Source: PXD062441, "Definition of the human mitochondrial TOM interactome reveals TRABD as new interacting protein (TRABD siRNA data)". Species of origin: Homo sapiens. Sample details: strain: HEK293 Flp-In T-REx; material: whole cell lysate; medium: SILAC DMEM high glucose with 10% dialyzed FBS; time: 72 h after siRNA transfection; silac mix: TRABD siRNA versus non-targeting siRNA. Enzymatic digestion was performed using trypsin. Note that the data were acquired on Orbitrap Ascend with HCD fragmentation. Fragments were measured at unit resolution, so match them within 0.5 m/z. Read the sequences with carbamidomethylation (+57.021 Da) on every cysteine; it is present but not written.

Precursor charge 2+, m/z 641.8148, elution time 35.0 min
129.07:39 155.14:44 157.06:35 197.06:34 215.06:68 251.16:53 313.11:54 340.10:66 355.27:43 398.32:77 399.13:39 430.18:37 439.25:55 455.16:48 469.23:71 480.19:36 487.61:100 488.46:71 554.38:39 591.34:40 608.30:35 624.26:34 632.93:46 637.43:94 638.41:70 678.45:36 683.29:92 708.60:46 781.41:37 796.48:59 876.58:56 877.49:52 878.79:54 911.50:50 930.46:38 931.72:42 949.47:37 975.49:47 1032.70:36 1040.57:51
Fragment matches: 683.29 = y(6)+; 469.23 = b(4)-H2O+; 215.06 = a(2)+; 340.10 = y(3)+; 796.48 = y(7)+; 1040.57 = y(9)+; 911.50 = y(8)+; 455.16 = y(4)+; 632.93 = p-H2O++; 155.14 = y(1)+; 554.38 = y(5)+
Leading candidate: ELEDLEVDGQK[Label:13C(6)15N(2)]
Reliability: 0.99
Mods: a heavy SILAC label on K11 | Chemical formula: C47[13C]6H87N11[15N]2O23 | Share of listed intensity explained: 31% | Protein match: RNA cytosine C(5)-methyltransferase NSUN2 (NSUN2, Q08J23) | Protein positions: 101-111 | Organism: Homo sapiens | Order taken from the database: E1-L2, G9-Q10